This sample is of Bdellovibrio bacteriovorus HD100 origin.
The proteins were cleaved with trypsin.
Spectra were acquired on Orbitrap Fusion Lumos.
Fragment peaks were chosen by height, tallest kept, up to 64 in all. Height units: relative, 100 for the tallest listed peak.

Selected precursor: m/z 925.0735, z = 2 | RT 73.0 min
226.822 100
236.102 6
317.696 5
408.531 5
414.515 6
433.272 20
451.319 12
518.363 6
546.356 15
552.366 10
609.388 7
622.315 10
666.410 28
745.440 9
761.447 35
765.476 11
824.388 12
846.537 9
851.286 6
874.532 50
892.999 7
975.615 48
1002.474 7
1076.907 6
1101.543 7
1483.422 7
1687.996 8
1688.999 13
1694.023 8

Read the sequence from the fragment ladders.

For the precursor at m/z 925.0735 in charge state 2+, the neutral mass is 1848.132 Da.

y series read C-terminus first; origin at water plus a proton (19.018):
y1 451.319: +432.301 = K(+304.21)
y2 552.366: +101.047 = T
y3 609.388: +57.022 = G
y4 666.410: +57.022 = G
y5 765.476: +99.066 = V
y7 975.615: +210.139 = a gap that may be L/I + P (this step gives no order)
Mass difference, last y ion to MH+: 873.52 = residues not identified by this step

b series, N-terminal residue first, counted from a proton (1.007):
b1 433.272: +432.265 = Q with the terminal +304.21
b2 546.356: +113.084 = L/I
b4 761.447: +215.091 = a gap that may be N + T, or Q + S (this step gives no order)
b5 874.532: +113.085 = L/I

These steps get as far as [TMTpro]-QL<215.091>L<210.139>VGGTK[TMTpro], leaving the gaps open. L = Leu or Ile.

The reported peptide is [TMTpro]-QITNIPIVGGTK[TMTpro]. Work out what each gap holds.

215.091 = TN (calculated 215.091)
210.139 = PI (calculated 210.137)
Total: 1848.133 Da calculated, 1848.132 Da from the precursor.

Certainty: near certain
Matched peaks: {"b5+": 874.532, "y7+": 975.615, "b4+": 761.447, "y4+": 666.410, "b1+": 433.272, "b2+": 546.356, "y1+": 451.319, "y5+": 765.476, "y2+": 552.366, "a5+": 846.537, "y3+": 609.388, "a2+": 518.363}